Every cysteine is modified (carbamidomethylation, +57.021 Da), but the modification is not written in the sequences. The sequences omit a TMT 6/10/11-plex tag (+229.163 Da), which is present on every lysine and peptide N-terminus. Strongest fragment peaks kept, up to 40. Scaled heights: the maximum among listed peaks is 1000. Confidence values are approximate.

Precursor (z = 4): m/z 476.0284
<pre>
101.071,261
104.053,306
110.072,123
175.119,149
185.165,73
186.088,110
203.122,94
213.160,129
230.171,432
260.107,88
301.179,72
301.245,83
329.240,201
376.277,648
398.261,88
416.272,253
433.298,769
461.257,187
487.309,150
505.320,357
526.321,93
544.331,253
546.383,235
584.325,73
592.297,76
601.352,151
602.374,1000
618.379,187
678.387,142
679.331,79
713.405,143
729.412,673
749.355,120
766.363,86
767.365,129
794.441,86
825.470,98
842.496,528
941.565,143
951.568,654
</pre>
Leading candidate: VSQGQLVVMQPEK
Posterior probability: 99%
Other possibilities: none found
Mods: only the fixed ones; Molecular formula: C78[13C]8H147N19[15N]2O24S; Calculated mass: 1900.0858 Da; Bonds covered: 10 of 12; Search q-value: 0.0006; Measured neutral mass: 1900.084 Da; Order not shown by the fragments: V8-Q10
Peak assignments:
Imm-Q: 101.071
Imm-M: 104.053
int(LV-CO): 185.165
int(QG): 186.088
int(LV): 213.160
intact tag: 230.171
int(MQ): 260.107
a1: 301.245
b1: 329.240
y1: 376.277
b2-H2O: 398.261
b2: 416.272
y2-H2O: 487.309
y2: 505.320
b3-H2O: 526.321
b3: 544.331
b4-NH3: 584.325
b4: 601.352
y3: 602.374
y4-NH3: 713.405
b5: 729.412
b6-NH3: 825.470
b6: 842.496
b7: 941.565

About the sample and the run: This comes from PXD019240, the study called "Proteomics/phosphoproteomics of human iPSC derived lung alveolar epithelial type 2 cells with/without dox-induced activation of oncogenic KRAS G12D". The sample was prepared from Homo sapiens. Sample conditions: strain: iPSC line with NKX2-1 GFP and SFTPC tdTomato reporters; material: iPSC-derived alveolar epithelial type 2 cells; genotype: doxycycline-inducible KRAS G12D in AAVS1; extract: whole proteome; tmt mix: doxycycline vs vehicle. Enzymatic digestion was performed using trypsin. Recorded on Q Exactive HF-X. These are deconvoluted peaks, so an ion of higher charge, the precursor included, can appear at its 1+ m/z.